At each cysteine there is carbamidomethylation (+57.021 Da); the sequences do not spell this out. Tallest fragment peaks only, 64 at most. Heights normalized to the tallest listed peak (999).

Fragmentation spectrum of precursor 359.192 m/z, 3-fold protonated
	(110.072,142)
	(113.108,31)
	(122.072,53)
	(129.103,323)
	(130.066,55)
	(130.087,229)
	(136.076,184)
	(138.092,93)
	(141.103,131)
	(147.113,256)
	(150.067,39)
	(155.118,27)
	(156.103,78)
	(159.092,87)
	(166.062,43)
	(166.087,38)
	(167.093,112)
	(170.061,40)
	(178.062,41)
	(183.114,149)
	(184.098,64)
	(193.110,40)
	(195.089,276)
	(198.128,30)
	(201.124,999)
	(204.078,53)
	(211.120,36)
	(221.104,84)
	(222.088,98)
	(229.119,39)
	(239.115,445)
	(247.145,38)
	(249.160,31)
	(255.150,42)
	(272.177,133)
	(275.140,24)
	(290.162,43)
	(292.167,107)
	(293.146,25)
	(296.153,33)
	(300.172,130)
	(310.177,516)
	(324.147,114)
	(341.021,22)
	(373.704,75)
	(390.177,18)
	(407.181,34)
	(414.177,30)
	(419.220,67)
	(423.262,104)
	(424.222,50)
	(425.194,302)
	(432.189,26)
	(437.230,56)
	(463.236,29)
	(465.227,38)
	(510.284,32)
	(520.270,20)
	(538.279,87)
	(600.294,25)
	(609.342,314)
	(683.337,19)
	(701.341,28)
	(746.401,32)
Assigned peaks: 147.11 (y1+ +K), 310.18 (y2+ +Y), 423.26 (y3+ +I), 609.34 (y4+ +W), 746.40 (y5+ +H), 373.70 (y5++), 229.12 (b2+ +DL), 465.23 (b7++), 129.10 (y1-H2O+), 130.09 (y1-NH3+), 292.17 (y2-H2O+), 201.12 (a2+), 211.12 (int. TH-CO), 221.10 (int. TH-H2O), 239.12 (int. TH), 272.18 (int. WI-CO), 296.15 (int. HW-CO), 300.17 (int. WI), 324.15 (int. HW), 407.18 (int. THW-H2O), 425.19 (int. THW), 437.23 (int. HWI), 463.24 (int. WIY), 538.28 (int. LTHW), 600.29 (int. HWIY), 110.07 (H immonium), 136.08 (Y immonium), 159.09 (W immonium)
Plausible peptides:
* DLTHWIYK	99%
Modified residues: none | Formula: C52H74N12O13 | Explained intensity: 71% | Order not shown by the fragments: D1-L2

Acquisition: The material is from Homo sapiens. Which fragmentation method? HCD.